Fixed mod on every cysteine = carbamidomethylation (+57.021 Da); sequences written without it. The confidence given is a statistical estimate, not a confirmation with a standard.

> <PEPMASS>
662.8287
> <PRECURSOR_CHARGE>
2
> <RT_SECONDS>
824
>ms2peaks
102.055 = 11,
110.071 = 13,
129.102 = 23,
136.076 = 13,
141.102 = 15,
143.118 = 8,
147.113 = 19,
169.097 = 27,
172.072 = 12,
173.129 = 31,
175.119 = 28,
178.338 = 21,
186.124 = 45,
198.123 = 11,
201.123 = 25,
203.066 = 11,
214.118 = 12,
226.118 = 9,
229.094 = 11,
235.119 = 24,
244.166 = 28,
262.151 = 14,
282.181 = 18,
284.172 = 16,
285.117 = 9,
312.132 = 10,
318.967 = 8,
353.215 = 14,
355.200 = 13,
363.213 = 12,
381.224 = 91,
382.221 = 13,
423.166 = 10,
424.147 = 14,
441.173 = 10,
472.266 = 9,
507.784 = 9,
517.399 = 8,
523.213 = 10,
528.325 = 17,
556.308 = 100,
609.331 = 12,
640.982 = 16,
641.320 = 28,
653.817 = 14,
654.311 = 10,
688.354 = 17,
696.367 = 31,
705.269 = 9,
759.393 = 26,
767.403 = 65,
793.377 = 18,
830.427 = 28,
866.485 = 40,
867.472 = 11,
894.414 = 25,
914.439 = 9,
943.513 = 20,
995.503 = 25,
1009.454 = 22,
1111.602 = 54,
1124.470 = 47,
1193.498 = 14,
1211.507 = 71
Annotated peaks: 147.113 = y1 | 284.172 = y2 | 381.224 = y3 | 609.331 = y5 | 696.367 = y6 | 767.403 = y7 | 995.503 = y9 | 172.072 = b2 | 229.094 = b3 | 129.102 = y1-H2O | 363.213 = y3-H2O | 312.132 = b4-H2O | 441.173 = b5-H2O | 653.817 = p-H2O²⁺ | 654.311 = p-NH3²⁺ | 102.055 = imm E | 110.071 = imm H
Sequences that fit:
1. GNGTEVASLDPHK (confidence 99%)
Chemical formula: C55H89N17O21 | Theoretical neutral mass: 1323.6419 Da | Precursor error: +0.7 ppm | Explained intensity: 27% | Backbone bonds with an ion: 9 of 12 | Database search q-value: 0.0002 | Organism: Vibrio cholerae | Order not shown by the fragments: G1-N2, E5-V6, L9-D10

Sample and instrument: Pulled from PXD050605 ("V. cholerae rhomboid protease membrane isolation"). The biological material was derived from Vibrio cholerae O1 biovar El Tor str. N16961. Recorded for this sample: strain: N16961; material: membrane fraction; fraction: gel band 10. Cleavage enzyme: trypsin. Instrument used: Orbitrap Fusion Lumos.